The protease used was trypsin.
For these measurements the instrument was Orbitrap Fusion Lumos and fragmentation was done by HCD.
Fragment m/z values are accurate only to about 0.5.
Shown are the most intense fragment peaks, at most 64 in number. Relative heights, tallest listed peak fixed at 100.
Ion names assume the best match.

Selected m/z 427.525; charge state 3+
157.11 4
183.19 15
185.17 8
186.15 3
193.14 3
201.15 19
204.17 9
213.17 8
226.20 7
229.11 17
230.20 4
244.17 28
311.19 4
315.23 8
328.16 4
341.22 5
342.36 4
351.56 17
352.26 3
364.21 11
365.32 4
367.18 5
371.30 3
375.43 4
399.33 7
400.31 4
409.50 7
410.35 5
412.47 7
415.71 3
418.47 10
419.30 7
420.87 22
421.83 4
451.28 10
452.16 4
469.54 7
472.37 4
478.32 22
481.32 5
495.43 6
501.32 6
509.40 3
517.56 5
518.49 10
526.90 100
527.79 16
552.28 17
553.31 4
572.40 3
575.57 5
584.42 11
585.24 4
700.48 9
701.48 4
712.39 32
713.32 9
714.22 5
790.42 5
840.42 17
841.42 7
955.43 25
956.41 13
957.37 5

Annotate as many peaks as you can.
201.15 [a2]; 204.17 [y2]; 229.11 [b2]; 351.56 [y9(3+)]; 364.21 [y3]; 415.71 [b7(2+)]; 420.87 [y7(2+)]; 451.28 [y4]; 452.16 [y4 iso1]; 478.32 [y8(2+)]; 526.90 [y9(2+)]; 552.28 [y5]; 553.31 [y5 iso1]; 584.42 [y10(2+)]; 712.39 [y6]; 713.32 [y6 iso1]; 840.42 [y7]; 841.42 [y7 iso1]; 955.43 [y8]; 956.41 [y8 iso1]

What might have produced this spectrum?
IDPDKC[+57.0215]TSC[+57.0215]GK 99%

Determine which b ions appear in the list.
b2 and b7.